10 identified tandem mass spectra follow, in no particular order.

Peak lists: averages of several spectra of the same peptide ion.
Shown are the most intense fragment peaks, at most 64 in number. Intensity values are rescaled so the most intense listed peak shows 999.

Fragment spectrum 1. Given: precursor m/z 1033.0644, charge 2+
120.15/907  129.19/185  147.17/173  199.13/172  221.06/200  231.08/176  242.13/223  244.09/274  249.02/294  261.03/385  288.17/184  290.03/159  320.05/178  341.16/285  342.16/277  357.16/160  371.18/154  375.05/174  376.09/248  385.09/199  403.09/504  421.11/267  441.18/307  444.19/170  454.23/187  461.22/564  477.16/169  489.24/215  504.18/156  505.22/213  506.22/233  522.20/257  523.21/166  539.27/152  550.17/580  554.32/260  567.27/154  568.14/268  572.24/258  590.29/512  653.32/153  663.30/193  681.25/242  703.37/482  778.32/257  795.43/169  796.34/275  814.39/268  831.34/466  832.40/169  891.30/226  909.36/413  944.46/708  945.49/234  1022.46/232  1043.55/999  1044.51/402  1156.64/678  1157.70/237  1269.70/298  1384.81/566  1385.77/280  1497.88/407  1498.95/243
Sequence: N[Deamidated]GFTFLDLIVIQIESLNK (confidence 0.99)
Ion assignments:
Imm-F: 120.15
y1: 147.17
y2-NH3: 244.09
y2: 261.03
b3: 320.05
y3-NH3: 357.16
b4-H2O: 403.09
b4: 421.11
y4-NH3: 444.19
y4: 461.22
y9^2+: 522.20
b5-H2O: 550.17
b5: 568.14
y5-H2O: 572.24
y5: 590.29
a6: 653.32
b6-H2O: 663.30
b6: 681.25
y6: 703.37
b7-H2O: 778.32
b7: 796.34
y7-NH3: 814.39
y7: 831.34
y7 M+1: 832.40
b8-H2O: 891.30
b8: 909.36
y8: 944.46
y8 M+1: 945.49
b9: 1022.46
y9: 1043.55
y9 M+1: 1044.51
y10: 1156.64
y10 M+1: 1157.70
y11: 1269.70
y12: 1384.81
y12 M+1: 1385.77
y13: 1497.88
y13 M+1: 1498.95

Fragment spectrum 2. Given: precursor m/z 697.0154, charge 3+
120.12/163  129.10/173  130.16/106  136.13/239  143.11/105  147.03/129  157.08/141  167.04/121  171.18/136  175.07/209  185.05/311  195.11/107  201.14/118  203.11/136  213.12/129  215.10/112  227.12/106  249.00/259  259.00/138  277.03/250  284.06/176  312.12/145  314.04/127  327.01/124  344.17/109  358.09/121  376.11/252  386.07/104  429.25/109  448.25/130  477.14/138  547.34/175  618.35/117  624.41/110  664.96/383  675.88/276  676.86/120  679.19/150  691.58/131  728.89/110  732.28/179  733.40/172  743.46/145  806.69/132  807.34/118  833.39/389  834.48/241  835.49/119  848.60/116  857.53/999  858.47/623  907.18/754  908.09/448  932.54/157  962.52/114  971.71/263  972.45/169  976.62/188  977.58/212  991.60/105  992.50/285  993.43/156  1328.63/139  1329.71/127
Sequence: M[Oxidation]EVTQRPPMAVTNAVSWR (confidence 0.99)
Ion assignments:
y1-H2O: 157.08
y1: 175.07
a2: 249.00
b2-H2O: 259.00
b2: 277.03
y2-NH3: 344.17
b3-H2O: 358.09
b3: 376.11
y3: 448.25
b4: 477.14
y4: 547.34
y5: 618.35
y12^2+: 664.96
b12^2+: 679.19
y6: 732.28
y14^2+: 807.34
y7: 833.39
y7 M+1: 834.48
y15-H2O^2+: 848.60
y15^2+: 857.53
y16^2+: 907.18
y8: 932.54
y17^2+: 971.71
y12: 1328.63
y12 M+1: 1329.71

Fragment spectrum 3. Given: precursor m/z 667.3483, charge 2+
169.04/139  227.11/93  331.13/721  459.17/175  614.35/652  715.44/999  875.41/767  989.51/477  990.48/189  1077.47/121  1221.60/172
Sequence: LSGSNC[Carbamidomethyl]TVAIVGR (confidence 0.90)
Ion assignments:
y3: 331.13
b5: 459.17
y6: 614.35
y7: 715.44
y8: 875.41
y9: 989.51
y9 M+1: 990.48

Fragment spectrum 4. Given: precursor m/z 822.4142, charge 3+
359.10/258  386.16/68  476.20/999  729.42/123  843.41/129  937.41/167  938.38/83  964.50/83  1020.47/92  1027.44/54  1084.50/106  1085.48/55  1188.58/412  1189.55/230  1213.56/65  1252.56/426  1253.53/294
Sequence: LSAAAAPFNPSSVPAFGSM[Oxidation]AVPGFR (confidence 0.90)
Ion assignments:
a5: 386.16
y4: 476.20
b8: 729.42
b9: 843.41
y9: 937.41
y9 M+1: 938.38
b11: 1027.44
y10: 1084.50
y10 M+1: 1085.48
b13: 1213.56
y12: 1252.56
y12 M+1: 1253.53

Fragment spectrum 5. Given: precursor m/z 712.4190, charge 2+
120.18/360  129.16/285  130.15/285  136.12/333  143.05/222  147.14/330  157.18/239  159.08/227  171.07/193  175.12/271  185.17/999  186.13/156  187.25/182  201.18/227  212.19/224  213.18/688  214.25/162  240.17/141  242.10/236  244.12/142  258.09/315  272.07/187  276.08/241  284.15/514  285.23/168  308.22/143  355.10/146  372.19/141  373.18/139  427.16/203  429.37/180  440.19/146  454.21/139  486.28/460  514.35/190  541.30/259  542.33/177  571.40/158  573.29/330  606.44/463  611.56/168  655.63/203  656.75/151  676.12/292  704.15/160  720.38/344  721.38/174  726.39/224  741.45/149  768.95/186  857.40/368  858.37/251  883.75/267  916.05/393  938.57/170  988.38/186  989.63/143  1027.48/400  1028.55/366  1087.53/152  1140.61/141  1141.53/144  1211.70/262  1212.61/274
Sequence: LVALGLHFSPLEK (confidence 0.99)
Ion assignments:
Imm-F: 120.18
y1-H2O: 129.16
y1: 147.14
a2: 185.17
b2: 213.18
y2-H2O: 258.09
y2: 276.08
b3: 284.15
y3-NH3: 372.19
y7^2+: 429.37
b5: 454.21
y4: 486.28
y9^2+: 514.35
y5: 573.29
y11^2+: 606.44
y6: 720.38
y6 M+1: 721.38
y7: 857.40
y7 M+1: 858.37
b9: 938.57
y9: 1027.48
y10: 1140.61
y11: 1211.70

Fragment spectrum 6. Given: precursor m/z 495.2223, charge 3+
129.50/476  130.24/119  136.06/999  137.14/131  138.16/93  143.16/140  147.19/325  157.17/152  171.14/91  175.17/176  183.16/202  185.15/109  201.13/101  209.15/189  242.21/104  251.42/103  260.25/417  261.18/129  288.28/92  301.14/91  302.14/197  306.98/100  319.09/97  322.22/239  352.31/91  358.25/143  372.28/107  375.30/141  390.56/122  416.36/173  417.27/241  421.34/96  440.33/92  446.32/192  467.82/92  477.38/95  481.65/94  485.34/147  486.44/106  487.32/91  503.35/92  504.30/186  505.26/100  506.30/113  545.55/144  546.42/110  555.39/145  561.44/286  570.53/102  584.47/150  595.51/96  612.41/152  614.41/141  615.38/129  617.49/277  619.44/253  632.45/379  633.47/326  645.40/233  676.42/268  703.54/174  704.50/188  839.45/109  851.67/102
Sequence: LAHYC[Carbamidomethyl]YDDADLK (confidence 0.99)
Ion assignments:
Imm-Y: 136.06
y1: 147.19
a2: 157.17
b2: 185.15
y2-H2O: 242.21
y2: 260.25
b3: 322.22
y3-NH3: 358.25
y3: 375.30
y4: 446.32
b4: 485.34
b9^2+: 555.39
y5: 561.44
b5: 645.40
y6: 676.42
y7: 839.45

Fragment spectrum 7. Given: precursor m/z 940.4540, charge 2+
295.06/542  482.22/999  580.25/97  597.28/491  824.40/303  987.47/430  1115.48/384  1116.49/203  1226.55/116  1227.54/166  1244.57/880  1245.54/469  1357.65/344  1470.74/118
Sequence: M[Oxidation]FDLIEQYNLN[Deamidated]GHIR (confidence 0.99)
Source protein: Sucrose synthase 2 (SUS1, P49036)
Ion assignments:
b2: 295.06
y4: 482.22
y5-NH3: 580.25
y5: 597.28
y7: 824.40
y8: 987.47
y9: 1115.48
y9 M+1: 1116.49
y10-H2O: 1226.55
y10-NH3: 1227.54
y10: 1244.57
y10 M+1: 1245.54
y11: 1357.65
y12: 1470.74

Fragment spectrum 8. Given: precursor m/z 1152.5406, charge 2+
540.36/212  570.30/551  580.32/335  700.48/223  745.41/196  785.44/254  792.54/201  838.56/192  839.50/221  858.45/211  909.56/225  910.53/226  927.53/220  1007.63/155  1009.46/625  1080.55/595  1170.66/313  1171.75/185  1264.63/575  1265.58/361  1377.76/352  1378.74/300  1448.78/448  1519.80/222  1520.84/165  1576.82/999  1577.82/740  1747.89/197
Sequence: LANDGSGIGAALLAASHSQYGESD (confidence 0.90)
Ion assignments:
b6-H2O: 540.36
y5: 570.30
a8: 700.48
b9 or y7: 785.44
b10-H2O: 838.56
b10-NH3: 839.50
b11-H2O: 909.56
b11-NH3: 910.53
b11: 927.53
y9: 1009.46
y10: 1080.55
y12: 1264.63
y12 M+1: 1265.58
y13: 1377.76
y13 M+1: 1378.74
y14: 1448.78
y15: 1519.80
y15 M+1: 1520.84
y16: 1576.82
y16 M+1: 1577.82

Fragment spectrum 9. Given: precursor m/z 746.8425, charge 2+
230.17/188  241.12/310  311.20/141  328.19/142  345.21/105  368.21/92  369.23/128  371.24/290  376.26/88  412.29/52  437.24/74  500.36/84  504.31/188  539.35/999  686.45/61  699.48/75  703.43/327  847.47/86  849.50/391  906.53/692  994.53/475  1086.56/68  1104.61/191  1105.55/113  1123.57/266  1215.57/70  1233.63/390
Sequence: LEQESGFYFNMK (confidence 0.99)
Ion assignments:
b3: 371.24
b4: 500.36
y4: 539.35
y6: 849.50
y7: 906.53
y9-H2O: 1104.61
b10: 1215.57
y10-NH3: 1233.63

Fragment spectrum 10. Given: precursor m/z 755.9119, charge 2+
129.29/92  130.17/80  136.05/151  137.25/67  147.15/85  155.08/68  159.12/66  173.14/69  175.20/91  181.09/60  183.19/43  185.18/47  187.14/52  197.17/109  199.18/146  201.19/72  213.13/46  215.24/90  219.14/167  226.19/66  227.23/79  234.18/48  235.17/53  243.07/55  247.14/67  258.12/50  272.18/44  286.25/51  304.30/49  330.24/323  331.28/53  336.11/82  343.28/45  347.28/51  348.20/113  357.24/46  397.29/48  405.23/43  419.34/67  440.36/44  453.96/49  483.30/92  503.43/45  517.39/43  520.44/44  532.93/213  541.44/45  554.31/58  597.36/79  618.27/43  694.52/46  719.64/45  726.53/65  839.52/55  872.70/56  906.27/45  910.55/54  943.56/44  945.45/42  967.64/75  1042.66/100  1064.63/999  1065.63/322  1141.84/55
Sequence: LSFVPGAIEWVHR (confidence 0.99)
Ion assignments:
Imm-W: 159.12
a2: 173.14
y1: 175.20
b2-H2O: 183.19
b2: 201.19
b3-H2O: 330.24
b3: 348.20
a4: 419.34
y9^2+: 532.93
y4: 597.36
y5: 726.53
y6: 839.52
y7: 910.55
y8: 967.64
y9: 1064.63
y9 M+1: 1065.63

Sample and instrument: The material is from Zea mays. The fragmentation method was HCD. Fragments were measured at unit resolution, so match them within 0.5 m/z.